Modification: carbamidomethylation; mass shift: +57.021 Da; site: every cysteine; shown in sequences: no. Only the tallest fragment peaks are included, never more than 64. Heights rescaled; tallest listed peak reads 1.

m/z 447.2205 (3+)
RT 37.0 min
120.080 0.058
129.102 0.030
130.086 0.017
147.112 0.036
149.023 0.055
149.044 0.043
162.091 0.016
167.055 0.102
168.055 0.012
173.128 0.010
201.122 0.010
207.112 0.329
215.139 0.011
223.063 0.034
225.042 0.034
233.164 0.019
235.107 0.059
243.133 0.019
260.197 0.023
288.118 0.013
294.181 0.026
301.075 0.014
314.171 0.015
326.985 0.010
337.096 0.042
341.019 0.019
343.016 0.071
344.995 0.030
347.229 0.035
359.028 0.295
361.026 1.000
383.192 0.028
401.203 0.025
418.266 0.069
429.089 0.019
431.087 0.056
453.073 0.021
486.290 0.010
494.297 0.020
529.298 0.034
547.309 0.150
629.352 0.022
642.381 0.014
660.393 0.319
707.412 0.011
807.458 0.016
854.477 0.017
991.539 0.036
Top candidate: GSGM(+15.99)HFNVSLFK
P(correct): 90%
Explained intensity: 7% | Observed mass: 1338.640 Da
Peak assignments: 147.11 y_1, 294.18 y_2, 494.30 y_4, 707.41 y_6, 854.48 y_7, 991.54 y_8, 129.10 y_1-H2O, 130.09 y_1-NH3, 120.08 imm. F

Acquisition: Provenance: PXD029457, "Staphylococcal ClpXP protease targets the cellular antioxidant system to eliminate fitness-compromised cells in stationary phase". In terms of species, the sample is from Staphylococcus aureus. The study asks how Staphylococcus aureus maintains population fitness in stationary phase after growth with excess glucose, proposing that acetate-induced protein damage triggers ClpXP-dependent cell death by degrading antioxidant capacity. Proteomes of a clpP mutant and wild type were compared in stationary phase, with three biological replicates per group. Enzyme: trypsin. The spectra were recorded on Orbitrap Fusion Lumos.